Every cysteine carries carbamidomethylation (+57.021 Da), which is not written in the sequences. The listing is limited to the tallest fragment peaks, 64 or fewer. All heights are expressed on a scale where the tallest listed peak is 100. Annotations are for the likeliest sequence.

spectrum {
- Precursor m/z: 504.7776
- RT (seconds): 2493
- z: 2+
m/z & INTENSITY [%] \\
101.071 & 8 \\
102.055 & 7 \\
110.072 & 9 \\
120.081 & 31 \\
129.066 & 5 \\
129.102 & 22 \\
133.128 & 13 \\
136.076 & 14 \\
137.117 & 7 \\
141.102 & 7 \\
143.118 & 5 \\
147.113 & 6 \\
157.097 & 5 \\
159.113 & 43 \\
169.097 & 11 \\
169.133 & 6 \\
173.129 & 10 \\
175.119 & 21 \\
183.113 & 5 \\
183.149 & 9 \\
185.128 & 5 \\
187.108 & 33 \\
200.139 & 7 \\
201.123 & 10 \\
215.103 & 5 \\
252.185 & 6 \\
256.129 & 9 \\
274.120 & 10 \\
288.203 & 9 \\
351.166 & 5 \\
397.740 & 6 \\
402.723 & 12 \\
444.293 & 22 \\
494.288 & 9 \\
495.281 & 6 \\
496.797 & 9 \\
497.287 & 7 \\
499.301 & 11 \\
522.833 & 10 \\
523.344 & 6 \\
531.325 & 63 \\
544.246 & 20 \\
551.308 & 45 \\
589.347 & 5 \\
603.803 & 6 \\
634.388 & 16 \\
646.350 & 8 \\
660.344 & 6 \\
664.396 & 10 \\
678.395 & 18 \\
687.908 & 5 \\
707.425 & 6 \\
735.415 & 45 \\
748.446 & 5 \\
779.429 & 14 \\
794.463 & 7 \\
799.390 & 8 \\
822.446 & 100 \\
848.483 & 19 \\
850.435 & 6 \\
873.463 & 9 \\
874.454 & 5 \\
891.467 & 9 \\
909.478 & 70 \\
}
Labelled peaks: 120.081: immonium F; 129.102: internal GV-28; 157.097: internal GV; 159.113: a2; 169.097: b2-18; 175.119: y1; 187.108: b2; 256.129: b3-18; 288.203: y2; 402.723: y8-18^2+; 444.293: y4; 531.325: y5; 678.395: y6; 735.415: y7; 822.446: y8; 891.467: y9-18; 909.478: y9
First choice: VSSGFSGVIR (99%)
Mods: none
Elemental formula: C44H73N13O14
Theoretical neutral mass: 1007.5400 Da
Error: +0.6 ppm
Explained intensity: 55%
Bonds covered: 8 of 9
Precursor neutral mass: 1007.541 Da

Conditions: Species sampled: Homo sapiens. Recorded for this sample: extract: whole proteome; method: triplex SILAC (light/medium/heavy), basic reversed-phase fractionation, Q Exactive; silac mix: light DMSO, medium lenalidomide 1 uM, heavy lenalidomide 10 uM; fraction: 05. Peptides were generated by digestion with trypsin. Precursors were fragmented using HCD.